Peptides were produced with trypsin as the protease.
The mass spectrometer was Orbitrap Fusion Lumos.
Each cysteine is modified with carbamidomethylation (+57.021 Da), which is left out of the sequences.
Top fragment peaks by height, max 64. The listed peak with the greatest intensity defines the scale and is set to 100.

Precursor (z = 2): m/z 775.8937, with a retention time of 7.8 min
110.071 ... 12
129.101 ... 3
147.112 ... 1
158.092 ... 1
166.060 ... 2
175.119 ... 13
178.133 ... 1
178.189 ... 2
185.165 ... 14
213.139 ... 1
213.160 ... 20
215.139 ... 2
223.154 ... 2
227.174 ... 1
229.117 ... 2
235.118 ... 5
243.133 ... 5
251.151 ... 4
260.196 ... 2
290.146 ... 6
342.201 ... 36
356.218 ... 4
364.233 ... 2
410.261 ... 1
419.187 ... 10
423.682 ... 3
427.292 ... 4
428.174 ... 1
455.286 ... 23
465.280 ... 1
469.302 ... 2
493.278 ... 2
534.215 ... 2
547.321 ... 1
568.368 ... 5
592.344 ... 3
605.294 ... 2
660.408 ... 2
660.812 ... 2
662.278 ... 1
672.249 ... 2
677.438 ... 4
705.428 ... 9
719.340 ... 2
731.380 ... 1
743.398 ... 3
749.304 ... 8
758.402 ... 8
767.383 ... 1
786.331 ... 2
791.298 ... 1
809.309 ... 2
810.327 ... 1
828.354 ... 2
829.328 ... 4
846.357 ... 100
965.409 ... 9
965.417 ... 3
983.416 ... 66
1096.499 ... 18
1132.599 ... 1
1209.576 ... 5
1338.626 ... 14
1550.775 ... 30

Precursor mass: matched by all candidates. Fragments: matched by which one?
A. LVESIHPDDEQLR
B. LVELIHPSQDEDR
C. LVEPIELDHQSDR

Option B. The matched b and y ions number 7 for A, 19 for B and 8 for C.

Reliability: very strong, 99%
Assignments:
- 175.12: y1
- 290.15: y2
- 419.19: y3
- 534.22: y4
- 662.28: y5
- 749.30: y6
- 846.36: y7
- 423.68: y7++
- 983.42: y8
- 1096.50: y9
- 1209.58: y10
- 605.29: y10++
- 1338.63: y11
- 213.16: b2
- 342.20: b3
- 455.29: b4
- 568.37: b5
- 705.43: b6
- 1132.60: b10
- 158.09: y1-NH3
- 828.35: y7-H2O
- 829.33: y7-NH3
- 965.41: y8-H2O
- 660.81: y11-H2O++
- 185.17: a2
- 427.29: a4
- 767.38: precursor-NH3++
- 1550.78: precursor
- 215.14: internal EL-CO
- 223.15: internal IH-CO
- 227.17: internal LI
- 229.12: internal VE
- 235.12: internal HP
- 243.13: internal EL
- 251.15: internal IH
- 356.22: internal ELI
- 364.23: internal LIH
- 428.17: internal PSQD
- 493.28: internal ELIH
- 672.25: internal PSQDED
- 110.07: immonium H